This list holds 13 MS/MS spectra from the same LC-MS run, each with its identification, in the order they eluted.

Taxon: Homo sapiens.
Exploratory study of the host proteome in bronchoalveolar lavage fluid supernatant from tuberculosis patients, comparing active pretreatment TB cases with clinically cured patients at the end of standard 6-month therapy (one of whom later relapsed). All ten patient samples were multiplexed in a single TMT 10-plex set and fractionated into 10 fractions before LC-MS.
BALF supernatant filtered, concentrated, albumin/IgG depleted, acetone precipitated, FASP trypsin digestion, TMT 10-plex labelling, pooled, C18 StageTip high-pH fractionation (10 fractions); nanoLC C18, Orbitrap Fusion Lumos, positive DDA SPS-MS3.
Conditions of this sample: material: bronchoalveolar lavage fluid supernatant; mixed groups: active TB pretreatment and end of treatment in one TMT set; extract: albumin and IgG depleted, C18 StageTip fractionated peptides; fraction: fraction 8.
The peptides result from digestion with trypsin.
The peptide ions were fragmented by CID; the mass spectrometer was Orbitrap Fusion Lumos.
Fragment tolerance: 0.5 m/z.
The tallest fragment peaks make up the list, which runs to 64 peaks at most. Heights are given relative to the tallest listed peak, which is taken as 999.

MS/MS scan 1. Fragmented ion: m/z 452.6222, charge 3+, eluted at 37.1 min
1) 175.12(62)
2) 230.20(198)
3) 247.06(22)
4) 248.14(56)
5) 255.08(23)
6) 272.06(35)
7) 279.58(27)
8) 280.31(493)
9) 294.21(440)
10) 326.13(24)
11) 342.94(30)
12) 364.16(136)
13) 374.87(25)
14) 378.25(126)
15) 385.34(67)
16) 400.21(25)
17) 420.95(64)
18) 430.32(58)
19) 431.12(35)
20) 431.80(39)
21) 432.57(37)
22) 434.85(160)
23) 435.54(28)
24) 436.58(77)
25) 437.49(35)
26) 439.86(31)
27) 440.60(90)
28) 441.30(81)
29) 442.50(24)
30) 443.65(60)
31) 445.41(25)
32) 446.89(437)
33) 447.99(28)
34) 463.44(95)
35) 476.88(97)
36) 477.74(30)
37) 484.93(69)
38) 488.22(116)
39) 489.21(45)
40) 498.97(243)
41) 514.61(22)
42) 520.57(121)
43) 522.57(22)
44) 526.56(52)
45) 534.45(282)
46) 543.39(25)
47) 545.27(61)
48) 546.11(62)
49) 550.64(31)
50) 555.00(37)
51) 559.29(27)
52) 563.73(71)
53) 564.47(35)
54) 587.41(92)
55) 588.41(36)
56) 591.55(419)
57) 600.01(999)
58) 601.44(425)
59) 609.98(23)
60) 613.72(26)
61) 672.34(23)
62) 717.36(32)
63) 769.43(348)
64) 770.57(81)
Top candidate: [TMT6plex]-K[TMT6plex]PALGAANR
P(correct): 99%
Ions assigned: 175.12 y1, 488.22 y5, 601.44 y6, 672.34 y7, 769.43 y8, 385.34 y8 2+, 587.41 b1, 294.21 b1 2+, 378.25 b3 2+, 434.85 b4 2+, 463.44 b5 2+, 498.97 b6 2+, 534.45 b7 2+, 591.55 b8 2+, 446.89 prec-H2O 3+, 489.21 y5 iso1, 588.41 b1 iso1, 770.57 y8 iso1

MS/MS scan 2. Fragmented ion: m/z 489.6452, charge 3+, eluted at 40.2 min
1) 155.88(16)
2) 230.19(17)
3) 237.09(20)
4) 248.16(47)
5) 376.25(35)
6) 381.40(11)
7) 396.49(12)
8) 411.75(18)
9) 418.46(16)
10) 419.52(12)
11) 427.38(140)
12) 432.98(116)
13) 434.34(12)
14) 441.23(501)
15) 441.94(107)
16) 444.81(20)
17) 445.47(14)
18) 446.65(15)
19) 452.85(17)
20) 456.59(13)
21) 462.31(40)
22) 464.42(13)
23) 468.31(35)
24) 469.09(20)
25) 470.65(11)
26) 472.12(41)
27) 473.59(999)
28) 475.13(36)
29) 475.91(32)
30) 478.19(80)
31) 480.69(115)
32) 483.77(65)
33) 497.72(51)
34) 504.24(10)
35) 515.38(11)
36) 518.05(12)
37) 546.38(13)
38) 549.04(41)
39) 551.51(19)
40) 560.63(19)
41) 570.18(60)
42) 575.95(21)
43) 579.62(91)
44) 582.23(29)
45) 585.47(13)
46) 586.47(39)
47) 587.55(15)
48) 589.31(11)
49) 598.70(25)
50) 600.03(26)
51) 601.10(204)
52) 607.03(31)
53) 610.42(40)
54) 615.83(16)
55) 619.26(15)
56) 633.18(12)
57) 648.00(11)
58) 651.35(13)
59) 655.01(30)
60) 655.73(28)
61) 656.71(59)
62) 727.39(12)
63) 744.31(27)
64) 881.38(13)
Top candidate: [TMT6plex]-RSASLHLPK[TMT6plex]
P(correct): 99%
Ions assigned: 376.25 y1, 473.59 y2, 586.47 y3, 441.23 b6 2+, 587.55 y3 iso1

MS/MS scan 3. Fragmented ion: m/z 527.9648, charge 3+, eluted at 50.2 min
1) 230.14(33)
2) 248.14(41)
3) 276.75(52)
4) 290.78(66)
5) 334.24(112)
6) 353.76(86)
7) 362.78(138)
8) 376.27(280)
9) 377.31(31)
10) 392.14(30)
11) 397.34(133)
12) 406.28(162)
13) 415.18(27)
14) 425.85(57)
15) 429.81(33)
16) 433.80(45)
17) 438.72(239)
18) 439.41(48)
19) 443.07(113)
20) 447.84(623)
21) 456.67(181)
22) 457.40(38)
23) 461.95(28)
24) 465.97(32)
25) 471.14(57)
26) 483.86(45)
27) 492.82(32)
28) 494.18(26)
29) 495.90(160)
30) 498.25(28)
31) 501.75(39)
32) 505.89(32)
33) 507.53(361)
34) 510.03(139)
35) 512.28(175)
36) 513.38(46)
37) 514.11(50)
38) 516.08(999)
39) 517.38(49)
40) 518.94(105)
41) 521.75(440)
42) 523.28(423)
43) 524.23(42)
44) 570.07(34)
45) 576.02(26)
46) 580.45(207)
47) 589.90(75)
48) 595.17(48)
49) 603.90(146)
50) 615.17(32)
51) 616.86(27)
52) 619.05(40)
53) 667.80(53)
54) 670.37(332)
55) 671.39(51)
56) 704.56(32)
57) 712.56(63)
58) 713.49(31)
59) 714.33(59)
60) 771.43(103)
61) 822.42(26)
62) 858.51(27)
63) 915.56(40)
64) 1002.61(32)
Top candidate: [TMT6plex]-NVHSGSTFFK[TMT6plex]
P(correct): 99%
Ions assigned: 376.27 y1, 523.28 y2, 670.37 y3, 771.43 y4, 858.51 y5, 429.81 y5 2+, 915.56 y6, 1002.61 y7, 501.75 y7 2+, 580.45 b3, 334.24 b4 2+, 362.78 b5 2+, 406.28 b6 2+, 456.67 b7 2+, 603.90 b9 2+, 353.76 b5-H2O 2+, 397.34 b6-H2O 2+, 447.84 b7-H2O 2+, 415.18 a2, 377.31 y1 iso1, 524.23 y2 iso1, 671.39 y3 iso1

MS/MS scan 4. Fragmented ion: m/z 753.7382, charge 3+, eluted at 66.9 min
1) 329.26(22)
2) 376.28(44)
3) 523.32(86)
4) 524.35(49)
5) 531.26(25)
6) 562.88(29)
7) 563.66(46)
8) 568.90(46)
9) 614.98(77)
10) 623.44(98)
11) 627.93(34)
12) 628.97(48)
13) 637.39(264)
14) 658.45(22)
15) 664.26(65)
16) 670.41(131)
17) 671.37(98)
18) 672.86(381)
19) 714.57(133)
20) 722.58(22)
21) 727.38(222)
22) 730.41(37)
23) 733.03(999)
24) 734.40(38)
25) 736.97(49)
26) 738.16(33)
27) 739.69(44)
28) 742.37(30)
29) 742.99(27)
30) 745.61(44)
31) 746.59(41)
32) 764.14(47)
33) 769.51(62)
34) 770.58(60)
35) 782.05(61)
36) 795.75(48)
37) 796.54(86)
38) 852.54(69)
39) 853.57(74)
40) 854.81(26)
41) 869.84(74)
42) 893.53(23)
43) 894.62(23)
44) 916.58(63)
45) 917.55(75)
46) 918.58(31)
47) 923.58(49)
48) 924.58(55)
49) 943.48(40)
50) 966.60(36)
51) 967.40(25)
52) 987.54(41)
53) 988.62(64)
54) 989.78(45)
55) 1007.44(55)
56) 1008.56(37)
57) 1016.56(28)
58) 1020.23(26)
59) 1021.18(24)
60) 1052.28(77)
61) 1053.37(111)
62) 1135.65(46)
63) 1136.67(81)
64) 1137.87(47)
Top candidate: [TMT6plex]-VVSTNYNQHAM[Oxidation]VFFK[TMT6plex]
P(correct): 90%
Ions assigned: 376.28 y1, 523.32 y2, 670.41 y3, 769.51 y4, 987.54 y6, 562.88 y7 2+, 329.26 b1, 730.41 b5, 893.53 b6, 1007.44 b7, 1135.65 b8, 1008.56 b7 iso1

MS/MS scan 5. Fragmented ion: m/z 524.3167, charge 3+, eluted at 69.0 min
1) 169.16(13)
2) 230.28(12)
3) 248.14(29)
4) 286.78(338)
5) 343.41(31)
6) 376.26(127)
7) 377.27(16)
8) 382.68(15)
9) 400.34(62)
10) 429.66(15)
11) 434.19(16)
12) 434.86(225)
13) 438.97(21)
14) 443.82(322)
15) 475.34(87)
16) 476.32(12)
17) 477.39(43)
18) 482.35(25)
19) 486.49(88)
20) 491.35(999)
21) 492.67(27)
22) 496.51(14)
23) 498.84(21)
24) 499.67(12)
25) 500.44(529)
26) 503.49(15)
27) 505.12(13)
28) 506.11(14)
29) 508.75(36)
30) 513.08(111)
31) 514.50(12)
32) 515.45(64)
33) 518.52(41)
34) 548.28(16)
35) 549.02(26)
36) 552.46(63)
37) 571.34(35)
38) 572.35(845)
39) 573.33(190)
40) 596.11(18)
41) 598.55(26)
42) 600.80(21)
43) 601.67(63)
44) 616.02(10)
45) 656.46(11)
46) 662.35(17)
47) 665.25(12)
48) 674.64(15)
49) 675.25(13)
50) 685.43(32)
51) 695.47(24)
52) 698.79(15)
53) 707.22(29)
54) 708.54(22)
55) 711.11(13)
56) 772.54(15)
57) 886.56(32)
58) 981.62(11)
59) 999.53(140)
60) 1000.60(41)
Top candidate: [TMT6plex]-GWVINPLGEK[TMT6plex]
P(correct): 90%
Ions assigned: 376.26 y1, 886.56 y6, 443.82 y6 2+, 999.53 y7, 500.44 y7 2+, 572.35 b3, 286.78 b3 2+, 685.43 b4, 400.34 b5 2+, 598.55 b9 2+, 434.86 y6-H2O 2+, 491.35 y7-H2O 2+, 377.27 y1 iso1, 573.33 b3 iso1, 1000.60 y7 iso1

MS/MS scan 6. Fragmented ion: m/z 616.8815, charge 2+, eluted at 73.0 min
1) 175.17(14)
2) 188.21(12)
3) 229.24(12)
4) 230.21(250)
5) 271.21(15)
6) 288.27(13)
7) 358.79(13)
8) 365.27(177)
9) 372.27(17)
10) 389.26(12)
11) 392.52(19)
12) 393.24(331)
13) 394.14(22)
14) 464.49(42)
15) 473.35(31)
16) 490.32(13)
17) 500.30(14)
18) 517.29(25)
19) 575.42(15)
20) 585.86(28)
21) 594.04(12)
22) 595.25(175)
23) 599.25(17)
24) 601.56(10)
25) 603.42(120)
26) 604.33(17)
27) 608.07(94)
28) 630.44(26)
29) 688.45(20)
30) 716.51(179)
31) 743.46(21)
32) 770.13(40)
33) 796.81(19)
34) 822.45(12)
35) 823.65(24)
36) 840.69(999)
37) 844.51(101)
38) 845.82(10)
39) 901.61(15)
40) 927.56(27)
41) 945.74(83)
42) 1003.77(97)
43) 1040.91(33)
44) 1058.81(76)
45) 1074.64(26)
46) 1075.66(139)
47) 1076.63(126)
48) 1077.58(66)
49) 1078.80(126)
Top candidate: [TMT6plex]-YPLIQTLR
P(correct): 99%
Ions assigned: 517.29 y4, 630.44 y5, 743.46 y6, 840.69 y7, 393.24 b1, 603.42 b3, 716.51 b4, 844.51 b5, 945.74 b6, 1058.81 b7, 823.65 y7-NH3, 927.56 b6-H2O, 365.27 a1, 688.45 a4, 608.07 prec-H2O 2+, 394.14 b1 iso1, 604.33 b3 iso1

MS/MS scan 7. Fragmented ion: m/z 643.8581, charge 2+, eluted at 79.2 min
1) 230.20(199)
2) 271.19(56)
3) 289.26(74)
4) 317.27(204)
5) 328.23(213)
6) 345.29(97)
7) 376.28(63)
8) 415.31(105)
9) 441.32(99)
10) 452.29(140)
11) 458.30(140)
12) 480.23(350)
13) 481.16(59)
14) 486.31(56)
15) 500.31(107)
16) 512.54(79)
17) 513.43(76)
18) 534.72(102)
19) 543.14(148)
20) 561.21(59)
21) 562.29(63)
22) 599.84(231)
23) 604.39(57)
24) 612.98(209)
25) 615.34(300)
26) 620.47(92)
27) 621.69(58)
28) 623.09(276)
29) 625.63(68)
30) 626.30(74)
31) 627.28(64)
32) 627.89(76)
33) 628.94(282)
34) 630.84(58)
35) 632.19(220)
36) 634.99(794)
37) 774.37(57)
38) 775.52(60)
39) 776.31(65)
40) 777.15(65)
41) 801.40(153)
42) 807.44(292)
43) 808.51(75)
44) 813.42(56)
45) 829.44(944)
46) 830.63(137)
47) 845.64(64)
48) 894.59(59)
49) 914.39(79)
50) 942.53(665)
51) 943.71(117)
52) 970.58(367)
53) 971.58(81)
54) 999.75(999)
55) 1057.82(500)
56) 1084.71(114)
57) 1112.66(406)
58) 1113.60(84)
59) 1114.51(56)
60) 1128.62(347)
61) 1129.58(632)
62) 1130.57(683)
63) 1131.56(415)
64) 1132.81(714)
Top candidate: [TMT6plex]-SYYWIGIR
P(correct): 99%
Ions assigned: 345.29 y3, 458.30 y4, 807.44 y6, 970.58 y7, 317.27 b1, 480.23 b2, 829.44 b4, 942.53 b5, 1112.66 b7, 271.19 y2-NH3, 328.23 y3-NH3, 441.32 y4-NH3, 289.26 a1, 452.29 a2, 615.34 a3, 634.99 prec-H2O 2+, 481.16 b2 iso1, 808.51 y6 iso1, 830.63 b4 iso1, 943.71 b5 iso1, 971.58 y7 iso1, 1113.60 b7 iso1

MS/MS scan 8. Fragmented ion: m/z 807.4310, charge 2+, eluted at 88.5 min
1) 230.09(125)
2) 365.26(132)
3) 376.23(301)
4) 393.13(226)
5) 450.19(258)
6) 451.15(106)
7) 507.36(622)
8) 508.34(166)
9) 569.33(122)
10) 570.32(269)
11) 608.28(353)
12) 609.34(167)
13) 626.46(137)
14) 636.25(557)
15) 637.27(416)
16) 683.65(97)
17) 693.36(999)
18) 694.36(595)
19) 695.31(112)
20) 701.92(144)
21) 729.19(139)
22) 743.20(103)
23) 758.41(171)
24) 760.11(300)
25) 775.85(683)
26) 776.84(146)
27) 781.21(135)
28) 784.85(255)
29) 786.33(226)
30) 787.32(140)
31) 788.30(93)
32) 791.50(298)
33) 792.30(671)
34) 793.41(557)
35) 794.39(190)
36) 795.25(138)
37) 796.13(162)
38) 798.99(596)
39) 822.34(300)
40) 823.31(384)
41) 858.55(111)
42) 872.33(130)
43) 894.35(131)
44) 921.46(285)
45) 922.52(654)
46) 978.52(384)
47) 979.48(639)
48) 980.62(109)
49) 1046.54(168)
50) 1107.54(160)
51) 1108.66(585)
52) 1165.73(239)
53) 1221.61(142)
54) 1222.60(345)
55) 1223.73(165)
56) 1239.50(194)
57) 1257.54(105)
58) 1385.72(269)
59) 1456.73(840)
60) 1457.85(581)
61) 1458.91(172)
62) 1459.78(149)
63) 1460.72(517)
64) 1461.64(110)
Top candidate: [TMT6plex]-YGWWVGEMK[TMT6plex]
P(correct): 99%
Ions assigned: 376.23 y1, 507.36 y2, 693.36 y4, 792.30 y5, 978.52 y6, 1221.61 y8, 393.13 b1, 450.19 b2, 822.34 b4, 921.46 b5, 1107.54 b7, 365.26 a1, 608.28 a3, 636.25 b3 or y3, 451.15 b2 iso1, 508.34 y2 iso1, 694.36 y4 iso1

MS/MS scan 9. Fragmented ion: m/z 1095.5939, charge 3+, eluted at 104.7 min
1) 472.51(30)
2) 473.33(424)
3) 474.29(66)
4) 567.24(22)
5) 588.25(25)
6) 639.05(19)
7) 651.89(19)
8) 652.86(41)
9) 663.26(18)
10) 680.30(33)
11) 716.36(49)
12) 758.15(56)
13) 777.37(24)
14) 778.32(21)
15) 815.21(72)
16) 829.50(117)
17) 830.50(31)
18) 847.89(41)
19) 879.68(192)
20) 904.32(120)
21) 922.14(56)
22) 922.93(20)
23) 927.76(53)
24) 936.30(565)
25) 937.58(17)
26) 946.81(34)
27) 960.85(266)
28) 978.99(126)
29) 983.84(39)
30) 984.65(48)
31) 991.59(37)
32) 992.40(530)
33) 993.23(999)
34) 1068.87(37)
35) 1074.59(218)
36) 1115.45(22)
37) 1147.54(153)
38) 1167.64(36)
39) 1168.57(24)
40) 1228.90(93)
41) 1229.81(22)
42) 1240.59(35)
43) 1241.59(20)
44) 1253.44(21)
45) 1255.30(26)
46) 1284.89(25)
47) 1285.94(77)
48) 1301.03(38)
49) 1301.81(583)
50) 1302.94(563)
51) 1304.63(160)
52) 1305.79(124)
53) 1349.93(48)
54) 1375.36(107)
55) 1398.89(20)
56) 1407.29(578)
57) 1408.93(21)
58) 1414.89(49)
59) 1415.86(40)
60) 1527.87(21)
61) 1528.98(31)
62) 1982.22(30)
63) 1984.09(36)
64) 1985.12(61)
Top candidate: [TMT6plex]-VVSM[Oxidation]DENFHPLNELIPLVYIQDPK[TMT6plex]
P(correct): 99%
Ions assigned: 473.33 y2, 588.25 y3, 716.36 y4, 829.50 y5, 1301.81 y9, 1414.89 y10, 1527.87 y11, 777.37 b5, 1167.64 b8, 1304.63 b9, 652.86 b9 2+, 879.68 b13 2+, 936.30 b14 2+, 1984.09 b15, 1147.54 b18 2+, 1228.90 b19 2+, 1074.59 y7-NH3, 992.40 b15 2+ or y6, 474.29 y2 iso1, 830.50 y5 iso1, 1168.57 b8 iso1, 1302.94 y9 iso1, 1305.79 b9 iso1, 1415.86 y10 iso1

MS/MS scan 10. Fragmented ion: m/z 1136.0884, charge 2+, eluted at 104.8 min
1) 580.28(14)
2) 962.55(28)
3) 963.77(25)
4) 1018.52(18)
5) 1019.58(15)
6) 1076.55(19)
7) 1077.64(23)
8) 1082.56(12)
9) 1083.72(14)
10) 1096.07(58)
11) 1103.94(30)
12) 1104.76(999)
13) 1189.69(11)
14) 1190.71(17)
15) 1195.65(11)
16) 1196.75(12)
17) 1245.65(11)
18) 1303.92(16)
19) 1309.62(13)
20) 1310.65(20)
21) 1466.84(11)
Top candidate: [TMT6plex]-VENSM[Oxidation]YIINPWVYLER
P(correct): 90%
Ions assigned: 962.55 y7, 1082.56 b7, 1195.65 b8

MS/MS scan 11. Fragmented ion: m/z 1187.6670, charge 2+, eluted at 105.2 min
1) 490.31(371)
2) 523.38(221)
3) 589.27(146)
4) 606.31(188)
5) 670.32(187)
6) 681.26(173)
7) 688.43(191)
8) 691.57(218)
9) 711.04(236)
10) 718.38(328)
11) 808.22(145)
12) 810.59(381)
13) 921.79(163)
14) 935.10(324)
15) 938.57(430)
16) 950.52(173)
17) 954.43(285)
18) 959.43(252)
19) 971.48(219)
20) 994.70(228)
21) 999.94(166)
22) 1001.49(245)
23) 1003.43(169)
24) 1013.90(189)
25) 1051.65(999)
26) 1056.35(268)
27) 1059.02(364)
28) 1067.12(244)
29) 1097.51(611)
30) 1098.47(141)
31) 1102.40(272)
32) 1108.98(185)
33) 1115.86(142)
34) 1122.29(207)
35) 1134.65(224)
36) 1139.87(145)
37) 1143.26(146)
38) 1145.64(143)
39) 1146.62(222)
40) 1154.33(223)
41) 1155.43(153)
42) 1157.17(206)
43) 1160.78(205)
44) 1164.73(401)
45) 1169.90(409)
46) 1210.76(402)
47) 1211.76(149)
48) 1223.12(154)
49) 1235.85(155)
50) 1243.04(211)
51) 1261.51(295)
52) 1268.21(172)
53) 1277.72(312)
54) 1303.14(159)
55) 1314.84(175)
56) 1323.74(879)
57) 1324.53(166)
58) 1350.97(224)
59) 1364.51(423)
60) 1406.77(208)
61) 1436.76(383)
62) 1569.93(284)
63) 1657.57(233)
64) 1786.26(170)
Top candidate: [TMT6plex]-LFVESYELILQEGTFK[TMT6plex]
P(correct): 99%
Ions assigned: 523.38 y2, 681.26 y4, 810.59 y5, 938.57 y6, 1051.65 y7, 1164.73 y8, 1277.72 y9, 1406.77 y10, 1569.93 y11, 490.31 b2, 589.27 b3, 718.38 b4, 1097.51 b7, 1210.76 b8, 1323.74 b9, 1436.76 b10, 1146.62 y8-H2O, 950.52 b6-H2O, 1098.47 b7 iso1, 1211.76 b8 iso1

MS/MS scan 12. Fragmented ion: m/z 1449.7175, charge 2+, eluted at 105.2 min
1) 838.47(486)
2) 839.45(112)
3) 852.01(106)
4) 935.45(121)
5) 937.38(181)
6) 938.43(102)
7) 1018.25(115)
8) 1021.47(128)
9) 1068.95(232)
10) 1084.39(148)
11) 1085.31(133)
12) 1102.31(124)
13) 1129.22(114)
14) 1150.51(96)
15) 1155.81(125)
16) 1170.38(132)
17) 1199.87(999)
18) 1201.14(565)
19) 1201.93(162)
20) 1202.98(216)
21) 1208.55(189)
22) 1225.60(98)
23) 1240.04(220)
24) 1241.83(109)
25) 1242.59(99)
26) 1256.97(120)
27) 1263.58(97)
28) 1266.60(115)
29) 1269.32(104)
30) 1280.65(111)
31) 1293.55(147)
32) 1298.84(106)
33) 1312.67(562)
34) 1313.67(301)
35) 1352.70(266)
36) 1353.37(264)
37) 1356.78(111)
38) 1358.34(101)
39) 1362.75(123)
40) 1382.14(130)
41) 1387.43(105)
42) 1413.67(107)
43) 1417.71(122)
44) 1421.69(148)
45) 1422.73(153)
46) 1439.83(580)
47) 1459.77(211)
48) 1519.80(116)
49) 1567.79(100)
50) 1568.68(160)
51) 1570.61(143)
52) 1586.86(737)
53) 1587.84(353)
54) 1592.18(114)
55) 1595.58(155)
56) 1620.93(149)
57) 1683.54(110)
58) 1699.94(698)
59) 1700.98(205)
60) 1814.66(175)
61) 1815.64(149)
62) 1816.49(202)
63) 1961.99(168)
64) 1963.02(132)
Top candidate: [TMT6plex]-GVYSSDVFDIFPGTYQTLEMFPR
P(correct): 90%
Ions assigned: 1021.47 y8, 1439.83 y12, 1586.86 y13, 1699.94 y14, 1961.99 y16, 838.47 b6, 1312.67 b10, 1459.77 b11, 1421.69 y12-H2O, 1422.73 y12-NH3, 839.45 b6 iso1, 1313.67 b10 iso1, 1587.84 y13 iso1, 1700.98 y14 iso1, 1963.02 y16 iso1

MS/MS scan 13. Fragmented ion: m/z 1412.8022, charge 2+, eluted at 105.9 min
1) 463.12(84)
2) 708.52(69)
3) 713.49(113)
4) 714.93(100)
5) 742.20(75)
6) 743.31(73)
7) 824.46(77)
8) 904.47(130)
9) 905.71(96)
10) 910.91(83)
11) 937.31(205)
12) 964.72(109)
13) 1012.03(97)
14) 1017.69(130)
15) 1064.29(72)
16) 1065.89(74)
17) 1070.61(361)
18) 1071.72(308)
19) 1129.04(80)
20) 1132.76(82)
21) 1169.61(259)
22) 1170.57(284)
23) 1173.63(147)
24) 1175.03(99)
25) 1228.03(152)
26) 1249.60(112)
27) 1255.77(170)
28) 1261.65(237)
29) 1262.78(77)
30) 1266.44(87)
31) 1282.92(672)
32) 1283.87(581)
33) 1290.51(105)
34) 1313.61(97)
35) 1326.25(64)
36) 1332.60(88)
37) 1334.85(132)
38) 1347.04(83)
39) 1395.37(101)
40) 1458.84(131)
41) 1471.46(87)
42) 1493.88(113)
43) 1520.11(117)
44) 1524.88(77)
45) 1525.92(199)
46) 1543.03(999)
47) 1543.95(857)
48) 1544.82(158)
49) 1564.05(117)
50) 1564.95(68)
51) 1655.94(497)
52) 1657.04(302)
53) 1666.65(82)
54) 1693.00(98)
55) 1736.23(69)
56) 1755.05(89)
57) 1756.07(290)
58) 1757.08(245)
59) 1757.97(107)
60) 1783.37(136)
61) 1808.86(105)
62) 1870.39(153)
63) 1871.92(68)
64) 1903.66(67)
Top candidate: [TMT6plex]-VPTADLEDVLPLAEDITNILSK[TMT6plex]
P(correct): 99%
Ions assigned: 463.12 y2, 904.47 y6, 1017.69 y7, 1132.76 y8, 1261.65 y9, 1332.60 y10, 1543.03 y12, 1655.94 y13, 1755.05 y14, 713.49 b5, 1070.61 b8, 1169.61 b9, 1282.92 b10, 1564.05 b13, 1693.00 b14, 1524.88 y12-H2O, 1525.92 y12-NH3, 1071.72 b8 iso1, 1262.78 y9 iso1, 1283.87 b10 iso1, 1543.95 y12 iso1, 1564.95 b13 iso1, 1657.04 y13 iso1